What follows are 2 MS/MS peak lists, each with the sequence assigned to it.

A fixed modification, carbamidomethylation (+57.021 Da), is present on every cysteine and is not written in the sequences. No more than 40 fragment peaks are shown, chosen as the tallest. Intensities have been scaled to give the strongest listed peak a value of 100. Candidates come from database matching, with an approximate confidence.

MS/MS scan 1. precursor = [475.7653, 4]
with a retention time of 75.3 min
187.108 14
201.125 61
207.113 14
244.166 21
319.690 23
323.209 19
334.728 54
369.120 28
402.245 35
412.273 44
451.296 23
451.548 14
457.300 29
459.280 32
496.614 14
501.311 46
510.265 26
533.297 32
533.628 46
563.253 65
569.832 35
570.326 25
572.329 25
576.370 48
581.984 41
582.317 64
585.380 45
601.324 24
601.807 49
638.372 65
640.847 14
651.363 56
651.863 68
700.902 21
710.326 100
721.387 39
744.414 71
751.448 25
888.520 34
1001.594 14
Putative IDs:
- [+43.0058]-LGAQSVYHLHIHVLGGR: almost certain
Precursor mass error: +4.9 ppm
Explained intensity: 41%
Protein match: Adenosine 5'-monophosphoramidase HINT2 (HINT2, Q9BX68)
Marked peaks: 319.690 = y6²⁺, 402.245 = y4, 496.614 = y13³⁺, 501.311 = y5, 569.832 = y10²⁺, 581.984 = y16³⁺, 582.317 = y16³⁺+i, 638.372 = y6, 651.363 = y11²⁺, 651.863 = y11²⁺+i, 700.902 = y12²⁺, 744.414 = y13²⁺, 751.448 = y7, 888.520 = y8, 1001.594 = y9

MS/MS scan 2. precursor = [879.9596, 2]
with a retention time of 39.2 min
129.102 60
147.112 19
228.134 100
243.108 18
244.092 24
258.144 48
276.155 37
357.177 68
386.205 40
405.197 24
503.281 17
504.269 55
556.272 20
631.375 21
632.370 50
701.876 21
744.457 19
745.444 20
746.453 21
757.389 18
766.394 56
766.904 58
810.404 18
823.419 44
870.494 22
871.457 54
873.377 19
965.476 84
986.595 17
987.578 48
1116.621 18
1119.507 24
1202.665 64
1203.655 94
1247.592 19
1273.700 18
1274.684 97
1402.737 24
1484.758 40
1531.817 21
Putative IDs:
- LNEQASEEILKVEQ[+0.9840]K: almost certain
Precursor mass error: -0.0 ppm
Explained intensity: 65%
Protein match: Protein SET (SET, Q01105)
Marked peaks: 129.102 = y1-H2O, 147.112 = y1, 228.134 = b2, 244.092 = internal NE, 258.144 = y2-H2O, 276.155 = y2, 357.177 = b3, 405.197 = y3, 504.269 = y4, 556.272 = b5, 632.370 = y5, 701.876 = y12²⁺, 745.444 = y6, 757.389 = y13-H2O²⁺, 766.394 = y13²⁺, 823.419 = y14²⁺, 871.457 = precursor-NH3²⁺, 987.578 = y8, 1116.621 = y9, 1203.655 = y10, 1274.684 = y11, 1402.737 = y12

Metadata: The sample analysed here came from Homo sapiens. Digestion: trypsin. Fragmentation mode: HCD.